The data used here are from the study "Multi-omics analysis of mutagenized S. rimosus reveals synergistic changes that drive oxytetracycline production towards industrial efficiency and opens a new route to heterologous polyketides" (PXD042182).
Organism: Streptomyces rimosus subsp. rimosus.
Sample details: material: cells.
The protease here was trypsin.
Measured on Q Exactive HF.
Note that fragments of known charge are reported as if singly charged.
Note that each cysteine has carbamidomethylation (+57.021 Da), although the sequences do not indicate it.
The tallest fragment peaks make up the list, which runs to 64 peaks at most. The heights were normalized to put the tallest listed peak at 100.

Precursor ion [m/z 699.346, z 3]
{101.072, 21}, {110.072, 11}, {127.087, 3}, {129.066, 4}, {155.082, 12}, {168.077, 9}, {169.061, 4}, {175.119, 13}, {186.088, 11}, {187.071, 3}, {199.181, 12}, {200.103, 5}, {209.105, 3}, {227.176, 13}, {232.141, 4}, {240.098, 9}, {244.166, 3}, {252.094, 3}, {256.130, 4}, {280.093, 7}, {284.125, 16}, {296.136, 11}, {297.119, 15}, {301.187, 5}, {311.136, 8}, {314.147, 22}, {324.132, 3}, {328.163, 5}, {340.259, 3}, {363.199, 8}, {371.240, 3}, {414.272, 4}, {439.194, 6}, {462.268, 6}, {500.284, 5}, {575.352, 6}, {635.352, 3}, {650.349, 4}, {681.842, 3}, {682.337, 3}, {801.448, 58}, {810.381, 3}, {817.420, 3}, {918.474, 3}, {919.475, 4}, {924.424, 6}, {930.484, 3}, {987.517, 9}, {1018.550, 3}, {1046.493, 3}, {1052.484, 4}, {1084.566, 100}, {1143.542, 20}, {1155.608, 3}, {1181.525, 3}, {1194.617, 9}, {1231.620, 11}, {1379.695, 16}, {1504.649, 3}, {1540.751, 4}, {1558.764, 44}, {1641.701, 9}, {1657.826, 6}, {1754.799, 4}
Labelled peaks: y1 +R (175.119) | y3 +PV (371.240) | y4 +E (500.284) | y10 (1231.620) | y13 +PTE (1558.764) | y14 +V (1657.826) | b2 +[Gln->pyro-Glu]-QQ (240.098) | b3 +A (311.136) | b4 +Q (439.194) | y13-H2O (1540.751) | Imm-Q (101.072) | Imm-H (110.072)
Plausible peptides:
  [Gln->pyro-Glu]-QQAQVPTEPHPERDEPVR (90%)
Molecular formula: C89H138N28O31; Monoisotopic mass: 2095.0083 Da; Protein's organism: Streptomyces rimosus; Precursor neutral mass: 2095.016 Da